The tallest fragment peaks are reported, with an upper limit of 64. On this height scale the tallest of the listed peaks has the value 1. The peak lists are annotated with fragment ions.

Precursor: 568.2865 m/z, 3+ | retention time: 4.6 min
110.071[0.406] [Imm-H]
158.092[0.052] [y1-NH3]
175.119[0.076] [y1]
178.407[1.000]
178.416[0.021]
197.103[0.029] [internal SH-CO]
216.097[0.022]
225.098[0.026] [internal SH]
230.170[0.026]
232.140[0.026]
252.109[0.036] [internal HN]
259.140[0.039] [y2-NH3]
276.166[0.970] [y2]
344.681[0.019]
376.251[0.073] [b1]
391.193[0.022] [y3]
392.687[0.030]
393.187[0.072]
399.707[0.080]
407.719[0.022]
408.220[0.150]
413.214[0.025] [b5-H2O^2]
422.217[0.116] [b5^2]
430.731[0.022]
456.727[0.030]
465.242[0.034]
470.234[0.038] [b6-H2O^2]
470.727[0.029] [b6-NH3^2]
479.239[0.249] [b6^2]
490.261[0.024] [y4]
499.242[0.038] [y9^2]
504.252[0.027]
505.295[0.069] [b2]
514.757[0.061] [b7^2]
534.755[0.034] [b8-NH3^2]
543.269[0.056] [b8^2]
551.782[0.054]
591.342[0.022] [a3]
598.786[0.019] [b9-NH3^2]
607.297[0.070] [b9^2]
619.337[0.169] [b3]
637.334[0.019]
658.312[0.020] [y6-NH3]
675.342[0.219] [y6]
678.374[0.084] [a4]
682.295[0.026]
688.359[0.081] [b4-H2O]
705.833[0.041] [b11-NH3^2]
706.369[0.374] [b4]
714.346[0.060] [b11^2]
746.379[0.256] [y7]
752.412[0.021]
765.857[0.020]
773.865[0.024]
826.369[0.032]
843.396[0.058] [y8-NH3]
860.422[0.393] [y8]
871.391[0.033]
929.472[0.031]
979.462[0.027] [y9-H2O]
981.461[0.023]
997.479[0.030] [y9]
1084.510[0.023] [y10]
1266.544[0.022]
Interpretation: (tmtpro)-AENSHNAGQVDTR, confident
PTMs: a TMTpro tag on the N-terminus
Theoretical neutral mass: 1701.8355 Da
Precursor error: +1.3 ppm
Bond coverage: 12 of 12
From protein: Ankyrin repeat and KH domain-containing protein 1 (ANKHD1, Q8IWZ3)
Location: 195-207
Stretches of unproven order: none

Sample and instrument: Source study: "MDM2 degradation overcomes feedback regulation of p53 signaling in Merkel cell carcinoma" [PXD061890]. The sample under study is from Homo sapiens. The digesting enzyme was trypsin. Measured on Orbitrap Fusion Lumos (HCD).